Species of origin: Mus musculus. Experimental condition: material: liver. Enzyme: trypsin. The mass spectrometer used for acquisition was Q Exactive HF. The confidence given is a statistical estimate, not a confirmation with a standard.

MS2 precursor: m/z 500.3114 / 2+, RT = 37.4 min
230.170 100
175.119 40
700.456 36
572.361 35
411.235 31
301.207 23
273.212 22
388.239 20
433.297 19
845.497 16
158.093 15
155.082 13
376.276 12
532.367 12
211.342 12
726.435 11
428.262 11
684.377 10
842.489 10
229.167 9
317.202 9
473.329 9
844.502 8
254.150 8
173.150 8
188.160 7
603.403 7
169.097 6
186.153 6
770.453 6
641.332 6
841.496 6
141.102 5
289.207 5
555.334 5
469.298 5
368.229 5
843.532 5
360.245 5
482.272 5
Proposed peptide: [TMT6plex]-SALAPGVR
Confidence in the match: firm, 99%
Other candidates: nothing close
PTMs: a TMT 6/10/11-plex tag on the N-terminus
Theoretical neutral mass: 998.6076 Da
Precursor mass error: +0.7 ppm
Explained intensity: 52%
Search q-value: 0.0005
From protein: E3 ubiquitin-protein ligase RNF114 (Rnf114, Q9ET26)
Position in protein: 70-77
Measured neutral mass: 998.608 Da
Peak identities:
230.170 100 <cleaved tag>
175.119 40 <y1>
700.456 36 <n/a>
572.361 35 <b4>
411.235 31 <y4-NH3>
301.207 23 <n/a>
273.212 22 <n/a>
388.239 20 <b2>
433.297 19 <n/a>
845.497 16 <n/a>
158.093 15 <y1-NH3>
155.082 13 <n/a>
376.276 12 <n/a>
532.367 12 <n/a>
211.342 12 <n/a>
726.435 11 <b6>
428.262 11 <y4>
684.377 10 <n/a>
842.489 10 <n/a>
229.167 9 <n/a>
317.202 9 <b1>
473.329 9 <a3>
844.502 8 <n/a>
254.150 8 <PGV internal>
173.150 8 <n/a>
188.160 7 <n/a>
603.403 7 <n/a>
169.097 6 <n/a>
186.153 6 <n/a>
770.453 6 <n/a>
641.332 6 <n/a>
841.496 6 <n/a>
141.102 5 <n/a>
289.207 5 <a1>
555.334 5 <n/a>
469.298 5 <n/a>
368.229 5 <n/a>
843.532 5 <n/a>
360.245 5 <a2>
482.272 5 <y5-NH3>